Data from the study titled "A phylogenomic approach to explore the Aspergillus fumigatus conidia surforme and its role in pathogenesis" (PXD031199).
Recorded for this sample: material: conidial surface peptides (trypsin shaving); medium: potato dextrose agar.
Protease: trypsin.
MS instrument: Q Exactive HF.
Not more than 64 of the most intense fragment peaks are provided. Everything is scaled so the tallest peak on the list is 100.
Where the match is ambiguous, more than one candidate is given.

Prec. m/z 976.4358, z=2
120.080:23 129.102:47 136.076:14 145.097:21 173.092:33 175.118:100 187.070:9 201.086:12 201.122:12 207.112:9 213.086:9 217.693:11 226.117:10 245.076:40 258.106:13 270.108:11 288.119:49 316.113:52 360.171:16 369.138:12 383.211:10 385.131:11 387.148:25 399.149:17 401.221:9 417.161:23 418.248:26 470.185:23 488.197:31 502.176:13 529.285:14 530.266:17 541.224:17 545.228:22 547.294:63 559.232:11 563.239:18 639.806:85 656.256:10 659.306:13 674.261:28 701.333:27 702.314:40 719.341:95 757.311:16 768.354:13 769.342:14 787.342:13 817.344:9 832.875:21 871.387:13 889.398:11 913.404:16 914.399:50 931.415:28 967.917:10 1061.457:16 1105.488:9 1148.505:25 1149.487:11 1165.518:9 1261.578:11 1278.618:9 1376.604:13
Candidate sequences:
#1 TADEAADLSFPDGDESRR | almost certain, 99%
Mods: none
Chemical formula: C79H122N24O34
Theoretical neutral mass: 1950.8555 Da
Precursor neutral mass: 1950.857 Da
Matched peaks: y1 +R (175.118), y3 +SR (418.248), y4 +E (547.294), y6 +GD (719.341), y8 +PD (931.415), y10 +SF (1165.518), y11²⁺ +L (639.806), y14²⁺ +AAD (768.354), y15²⁺ +E (832.875), b2 +TA (173.092), b3 +D (288.119), b4 +E (417.161), b5 +A (488.197), b6 +A (559.232), b7 +D (674.261), b8 +L (787.342), y3-NH3 (401.221), y4-H2O (529.285), y4-NH3 (530.266), y6-H2O (701.333), y6-NH3 (702.314), y7-NH3 (817.344), y8-H2O (913.404), y8-NH3 (914.399), y9-NH3 (1061.457), y11-NH3 (1261.578), y12-NH3 (1376.604), b3-H2O (270.108), b4-H2O (399.149), b5-H2O (470.185), b6-H2O (541.224), b7-H2O (656.256), a2 (145.097), p-NH3²⁺ (967.917), internal AD (187.070), internal EA (201.086), internal LS (201.122), internal PD (213.086), internal DE (245.076), internal AAD (258.106), internal ADE (316.113), internal PDGD (385.131), internal ADEA (387.148), imm F (120.080)